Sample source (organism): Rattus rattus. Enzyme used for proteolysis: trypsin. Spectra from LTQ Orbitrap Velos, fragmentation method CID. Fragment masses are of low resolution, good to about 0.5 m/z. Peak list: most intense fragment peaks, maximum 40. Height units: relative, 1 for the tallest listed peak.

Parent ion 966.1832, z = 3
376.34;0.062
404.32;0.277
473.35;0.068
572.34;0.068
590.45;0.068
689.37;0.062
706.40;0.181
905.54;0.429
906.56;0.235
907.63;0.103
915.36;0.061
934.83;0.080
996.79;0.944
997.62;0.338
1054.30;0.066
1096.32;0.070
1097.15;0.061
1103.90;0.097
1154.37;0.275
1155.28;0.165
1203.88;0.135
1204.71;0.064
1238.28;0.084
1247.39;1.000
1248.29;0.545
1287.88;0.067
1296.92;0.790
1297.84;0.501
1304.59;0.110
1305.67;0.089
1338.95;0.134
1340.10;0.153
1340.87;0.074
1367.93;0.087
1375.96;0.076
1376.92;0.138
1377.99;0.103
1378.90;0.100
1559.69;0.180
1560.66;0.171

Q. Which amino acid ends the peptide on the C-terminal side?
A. Arginine [R].

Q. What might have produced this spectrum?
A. (itraq8)-VSVTVDYIRPASPATETVPAFSER - confident

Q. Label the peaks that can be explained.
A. y6 at 706.40 | y12 at 1304.59 | y15 +PAS at 1559.69 | y17²⁺ +IR at 915.36 | y18²⁺ +Y at 996.79 | y19²⁺ +D at 1054.30 | y20²⁺ +V at 1103.90 | y21²⁺ +T at 1154.37 | y22²⁺ +V at 1203.88 | y23²⁺ +S at 1247.39 | b1 +(itraq8)-V at 404.32 | b3 +SV at 590.45 | b6 +TVD at 905.54 | b18²⁺ at 1096.32 | b22²⁺ at 1296.92 | y6-NH3 at 689.37 | y23-H2O²⁺ at 1238.28 | b2-H2O at 473.35 | b3-H2O at 572.34 | a1 at 376.34 | y12 isotope at 1305.67 | y15 isotope at 1560.66

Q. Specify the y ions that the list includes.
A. y6, y12, y15, y17, y18, y19, y20, y21, y22 and y23.

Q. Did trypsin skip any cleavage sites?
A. None.

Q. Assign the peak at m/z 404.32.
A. m/z: 404.32 | Ion: b1 | Description: the first residue (V), charge 1+

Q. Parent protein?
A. Staphylococcal nuclease domain-containing protein 1 (Snd1, Q66X93, Rattus norvegicus), residues 414 to 437.